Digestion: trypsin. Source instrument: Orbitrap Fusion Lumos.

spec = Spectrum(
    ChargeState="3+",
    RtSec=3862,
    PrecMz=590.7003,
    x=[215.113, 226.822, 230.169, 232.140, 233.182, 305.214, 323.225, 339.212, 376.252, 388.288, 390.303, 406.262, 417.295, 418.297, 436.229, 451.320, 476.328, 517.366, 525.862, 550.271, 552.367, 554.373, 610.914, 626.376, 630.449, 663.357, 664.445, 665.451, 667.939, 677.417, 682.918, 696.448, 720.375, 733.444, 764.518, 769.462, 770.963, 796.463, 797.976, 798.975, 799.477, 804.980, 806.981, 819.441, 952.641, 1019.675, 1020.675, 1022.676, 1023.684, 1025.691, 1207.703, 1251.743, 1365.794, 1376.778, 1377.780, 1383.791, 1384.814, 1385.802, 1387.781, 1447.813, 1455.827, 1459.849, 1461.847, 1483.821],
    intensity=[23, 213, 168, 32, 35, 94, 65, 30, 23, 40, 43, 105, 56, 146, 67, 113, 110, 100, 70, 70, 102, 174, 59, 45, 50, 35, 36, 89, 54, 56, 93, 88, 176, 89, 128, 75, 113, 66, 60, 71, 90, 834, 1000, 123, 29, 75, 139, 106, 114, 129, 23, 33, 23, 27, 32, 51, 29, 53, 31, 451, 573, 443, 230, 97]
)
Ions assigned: [(232.140, "y2 +GR"), (436.229, "y4 +GF"), (550.271, "y5 +N"), (663.357, "y6 +I"), (720.375, "y7 +G"), (819.441, "y8 +V"), (1251.743, "y9 +K[TMTpro]"), (626.376, "y9++"), (682.918, "y10++ +I"), (406.262, "b1 +[TMTpro]-T"), (476.328, "b3++ +IK[TMTpro]"), (525.862, "b4++ +V"), (554.373, "b5++ +G"), (610.914, "b6++ +I"), (667.939, "b7++ +N"), (696.448, "b8++ +G"), (215.113, "y2-NH3"), (305.214, "intact tag")]
Rank 1: [TMTpro]-TIK[TMTpro]VGINGFGR
Estimated confidence: firm
Alternative assignments: none
Formula: C68[13C]14H138N18[15N]4O20
Monoisotopic mass: 1769.0809 Da
Error: -1.0 ppm
Share of listed intensity explained: 18%
Backbone bonds with an ion: 9 of 10
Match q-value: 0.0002
Observed mass: 1769.079 Da
Order taken from the database: G10-R11